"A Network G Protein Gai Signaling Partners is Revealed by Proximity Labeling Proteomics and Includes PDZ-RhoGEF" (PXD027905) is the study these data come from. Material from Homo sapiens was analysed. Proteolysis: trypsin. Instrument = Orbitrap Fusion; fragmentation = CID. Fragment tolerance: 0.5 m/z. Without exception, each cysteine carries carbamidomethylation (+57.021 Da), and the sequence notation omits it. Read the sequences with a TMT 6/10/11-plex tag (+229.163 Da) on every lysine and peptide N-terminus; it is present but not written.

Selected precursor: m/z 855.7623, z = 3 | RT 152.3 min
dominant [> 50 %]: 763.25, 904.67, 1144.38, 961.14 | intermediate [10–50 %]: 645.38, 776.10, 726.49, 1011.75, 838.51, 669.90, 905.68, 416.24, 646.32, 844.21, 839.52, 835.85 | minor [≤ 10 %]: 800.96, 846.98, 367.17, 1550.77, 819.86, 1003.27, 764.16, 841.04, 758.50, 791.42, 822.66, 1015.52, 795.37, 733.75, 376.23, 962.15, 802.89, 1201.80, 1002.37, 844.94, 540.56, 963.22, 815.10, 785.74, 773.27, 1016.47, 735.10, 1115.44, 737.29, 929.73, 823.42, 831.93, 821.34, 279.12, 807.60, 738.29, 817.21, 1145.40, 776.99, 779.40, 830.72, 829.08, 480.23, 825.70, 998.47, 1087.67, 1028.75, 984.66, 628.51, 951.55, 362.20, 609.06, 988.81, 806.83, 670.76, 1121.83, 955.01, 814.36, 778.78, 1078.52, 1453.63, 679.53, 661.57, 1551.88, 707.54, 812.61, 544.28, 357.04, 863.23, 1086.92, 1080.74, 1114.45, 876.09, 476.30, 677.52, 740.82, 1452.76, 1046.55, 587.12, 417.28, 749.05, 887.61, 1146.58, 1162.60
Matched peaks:
m/z 279.12: y2
m/z 416.24: y3
m/z 544.28: y4
m/z 645.38: y5
m/z 758.50: y6
m/z 887.61: y7
m/z 1015.52: y8
m/z 951.55: b6
m/z 726.49: b10++
m/z 1550.77: b11
m/z 776.10: b11++
m/z 904.67: b13++
m/z 961.14: b14++
m/z 1011.75: b15++
m/z 1144.38: b17++
m/z 669.90: b9++ or y11-H2O++
m/z 417.28: y3 isotope
m/z 646.32: y5 isotope
m/z 1016.47: y8 isotope
m/z 1551.88: b11 isotope
Peptide: FYPENAEEELVQEITQHLF (99%)
Modified residues: only the fixed ones | Intensity explained: 44% | Bonds covered: 9 of 18 | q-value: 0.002 | Protein match: Merlin (NF2, P35240) | Position in protein: 100-118 | Protein's organism: Homo sapiens | Measured neutral mass: 2564.265 Da | Specificity: one end was not made by the enzyme | Residues the ladder does not order: F1-A6, E7-L10, L18-F19